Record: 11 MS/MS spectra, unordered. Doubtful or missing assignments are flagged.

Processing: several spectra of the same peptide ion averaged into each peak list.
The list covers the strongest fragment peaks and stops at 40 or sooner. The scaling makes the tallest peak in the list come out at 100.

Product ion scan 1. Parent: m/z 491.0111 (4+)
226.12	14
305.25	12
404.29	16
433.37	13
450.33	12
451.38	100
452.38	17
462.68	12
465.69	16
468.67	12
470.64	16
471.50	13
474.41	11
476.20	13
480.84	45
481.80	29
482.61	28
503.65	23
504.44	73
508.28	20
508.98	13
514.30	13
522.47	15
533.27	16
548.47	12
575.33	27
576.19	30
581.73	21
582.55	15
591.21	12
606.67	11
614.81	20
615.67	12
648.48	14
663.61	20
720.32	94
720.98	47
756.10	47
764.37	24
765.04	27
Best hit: [iTRAQ8plex]-VEAEEHYYNAK[iTRAQ8plex] [99%]
Order not shown by the fragments: A3-E4, E5-Y7
Marked peaks: 404.29 -> b1, 433.37 -> y1-H2O, 451.38 -> y1, 452.38 -> y1 isotope, 504.44 -> y2-H2O, 522.47 -> y2, 533.27 -> b2, 576.19 -> a3, 581.73 -> b7++, 614.81 -> y7++, 663.61 -> b8++, 720.32 -> b9++, 756.10 -> b10++

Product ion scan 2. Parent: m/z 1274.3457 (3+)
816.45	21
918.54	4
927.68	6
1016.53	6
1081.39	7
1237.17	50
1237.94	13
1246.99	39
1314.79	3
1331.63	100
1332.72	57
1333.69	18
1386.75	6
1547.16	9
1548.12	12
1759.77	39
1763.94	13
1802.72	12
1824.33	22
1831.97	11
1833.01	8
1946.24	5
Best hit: [iTRAQ8plex]-FYLAQNNVMFEGILLK[iTRAQ8plex]PSMVTPGAEATDR [90%]
Order not shown by the fragments: F1-L3, A4-I13, P17-M19, V20-T21, P22-D28
Marked peaks: 816.45 -> y8, 1016.53 -> y10, 1237.17 -> b16-NH3++ or b16-H2O++, 1331.63 -> y13, 1332.72 -> y13 isotope, 1547.16 -> y26++, 1763.94 -> y14, 1824.33 -> b28++, 1831.97 -> b13, 1833.01 -> b13 isotope

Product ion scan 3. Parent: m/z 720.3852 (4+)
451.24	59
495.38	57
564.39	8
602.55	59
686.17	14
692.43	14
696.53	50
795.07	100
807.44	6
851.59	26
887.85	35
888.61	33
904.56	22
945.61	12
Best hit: [iTRAQ8plex]-GGADVTVASVETQVGVDAC[Carbamidomethyl]HGIK[iTRAQ8plex] [90%]
Order not shown by the fragments: G1-T6, A8-E11, Q13-G15, A18-G21
Marked peaks: 451.24 -> y1, 495.38 -> y6++, 564.39 -> y2, 602.55 -> y8++, 686.17 -> y17-H2O+++ or b5-H2O, 692.43 -> y17+++, 696.53 -> b12++, 795.07 -> y12++, 887.85 -> b16++, 904.56 -> b7, 945.61 -> b17++

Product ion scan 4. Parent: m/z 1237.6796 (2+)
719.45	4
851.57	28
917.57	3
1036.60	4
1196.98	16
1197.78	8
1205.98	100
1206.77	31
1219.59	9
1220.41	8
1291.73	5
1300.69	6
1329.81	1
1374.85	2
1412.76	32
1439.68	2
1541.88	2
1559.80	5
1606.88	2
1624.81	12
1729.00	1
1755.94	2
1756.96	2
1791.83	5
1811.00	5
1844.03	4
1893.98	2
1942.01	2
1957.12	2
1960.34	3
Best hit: [iTRAQ8plex]-TILSSETM[Oxidation]DIPDSVTIK[iTRAQ8plex] [90%]
Order not shown by the fragments: T1-S4, S5-T7, D9-D12, S13-K17
Marked peaks: 719.45 -> b4, 851.57 -> y5, 917.57 -> b6-H2O, 1036.60 -> b7, 1291.73 -> y9, 1755.94 -> y13, 1756.96 -> y13 isotope, 1791.83 -> b14-H2O, 1893.98 -> b15-NH3

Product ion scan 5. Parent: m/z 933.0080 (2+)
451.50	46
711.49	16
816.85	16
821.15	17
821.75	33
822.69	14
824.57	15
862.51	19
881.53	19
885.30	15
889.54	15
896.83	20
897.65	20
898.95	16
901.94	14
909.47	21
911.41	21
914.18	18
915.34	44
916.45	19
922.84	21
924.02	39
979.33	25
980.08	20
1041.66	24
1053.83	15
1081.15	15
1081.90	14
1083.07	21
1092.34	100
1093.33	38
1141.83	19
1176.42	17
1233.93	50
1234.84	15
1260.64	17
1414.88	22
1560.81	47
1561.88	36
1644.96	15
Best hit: [iTRAQ8plex]-TGTFLGSMWEK[iTRAQ8plex] [98%]
Order not shown by the fragments: T1-F4, M8-E10
Marked peaks: 451.50 -> y1, 711.49 -> b4, 824.57 -> b5, 881.53 -> b6, 897.65 -> y4, 924.02 -> precursor-H2O++, 1041.66 -> y6, 1414.88 -> b10

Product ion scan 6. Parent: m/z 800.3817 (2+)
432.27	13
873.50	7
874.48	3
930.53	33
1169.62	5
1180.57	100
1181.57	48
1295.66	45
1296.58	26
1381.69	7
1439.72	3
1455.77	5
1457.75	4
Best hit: [iTRAQ8plex]-DSYGAPLC[Carbamidomethyl]PC[Carbamidomethyl]R [90%]
Order not shown by the fragments: S2-Y3, A5-C8, P9-R11
Marked peaks: 432.27 -> y3, 873.50 -> y7, 874.48 -> y7 isotope, 930.53 -> y8, 1180.57 -> y10, 1181.57 -> y10 isotope

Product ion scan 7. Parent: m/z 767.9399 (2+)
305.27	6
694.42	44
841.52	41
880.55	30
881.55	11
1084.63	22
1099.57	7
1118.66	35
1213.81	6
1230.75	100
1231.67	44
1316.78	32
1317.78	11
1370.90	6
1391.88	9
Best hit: [iTRAQ8plex]-IFEGEGFK[iTRAQ8plex] [90%]
Order not shown by the fragments: I1-E3, G4-E5, G6-F7
Marked peaks: 694.42 -> b3, 841.52 -> y5, 880.55 -> b5, 881.55 -> b5 isotope, 1084.63 -> b7, 1099.57 -> y7-H2O

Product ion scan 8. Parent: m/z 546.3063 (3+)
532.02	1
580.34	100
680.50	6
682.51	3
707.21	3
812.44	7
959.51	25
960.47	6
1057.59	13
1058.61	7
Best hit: [iTRAQ8plex]-VYDEFVEK[iTRAQ8plex] [90%]
Order not shown by the fragments: V1-D3, E4-V6, E7-K8
Marked peaks: 580.34 -> y2, 682.51 -> b3, 1057.59 -> b6, 1058.61 -> b6 isotope

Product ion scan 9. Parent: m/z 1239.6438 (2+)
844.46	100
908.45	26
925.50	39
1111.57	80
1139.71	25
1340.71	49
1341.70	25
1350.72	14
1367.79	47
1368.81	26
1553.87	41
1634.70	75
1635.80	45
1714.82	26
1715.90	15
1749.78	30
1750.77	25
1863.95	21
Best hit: [iTRAQ8plex]-LVVLDMYTQWC[Carbamidomethyl]GPC[Carbamidomethyl]K[iTRAQ8plex] [45%]; else [iTRAQ8plex]-IVVLDMYTQWC[Carbamidomethyl]GPC[Carbamidomethyl]K[iTRAQ8plex] [45%]
Marked peaks (top candidate): 844.46 -> b5, 908.45 -> y5-NH3, 925.50 -> y5, 1111.57 -> y6, 1340.71 -> y8, 1341.70 -> y8 isotope, 1350.72 -> b9-NH3, 1367.79 -> b9, 1368.81 -> b9 isotope, 1553.87 -> b10, 1634.70 -> y10, 1635.80 -> y10 isotope, 1749.78 -> y11, 1750.77 -> y11 isotope

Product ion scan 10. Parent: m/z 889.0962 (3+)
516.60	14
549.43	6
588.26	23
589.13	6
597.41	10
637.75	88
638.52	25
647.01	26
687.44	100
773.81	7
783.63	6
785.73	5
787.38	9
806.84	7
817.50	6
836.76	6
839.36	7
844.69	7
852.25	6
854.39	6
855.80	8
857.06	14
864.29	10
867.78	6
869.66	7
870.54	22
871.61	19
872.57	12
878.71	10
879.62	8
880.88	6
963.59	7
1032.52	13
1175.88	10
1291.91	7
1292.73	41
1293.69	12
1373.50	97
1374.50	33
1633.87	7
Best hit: [iTRAQ8plex]-TTNGSVVETVPDEPN[Deamidated]GDVSAESR [90%]
Order not shown by the fragments: T1-V7, P11-E13, P14-V18, S19-R23
Marked peaks: 549.43 -> y5, 597.41 -> b9++, 647.01 -> b10++, 687.44 -> y13++, 787.38 -> y15++, 817.50 -> b13++, 852.25 -> y16++, 857.06 -> b14-H2O++, 963.59 -> b7, 1032.52 -> y10, 1292.73 -> b10, 1293.69 -> b10 isotope, 1373.50 -> y13, 1374.50 -> y13 isotope, 1633.87 -> b13

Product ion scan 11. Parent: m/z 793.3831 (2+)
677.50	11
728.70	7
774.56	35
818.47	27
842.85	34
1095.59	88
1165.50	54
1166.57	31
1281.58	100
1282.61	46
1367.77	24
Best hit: [iTRAQ8plex]-WWEDEDVFR [90%]
Order not shown by the fragments: E3-D6, V7-R9
Marked peaks: 677.50 -> b2, 1095.59 -> y8, 1165.50 -> b6, 1166.57 -> b6 isotope

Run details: The sample was sourced from Arabidopsis thaliana. Fragmented by CID. The fragment scans are low resolution (about ±0.5 m/z).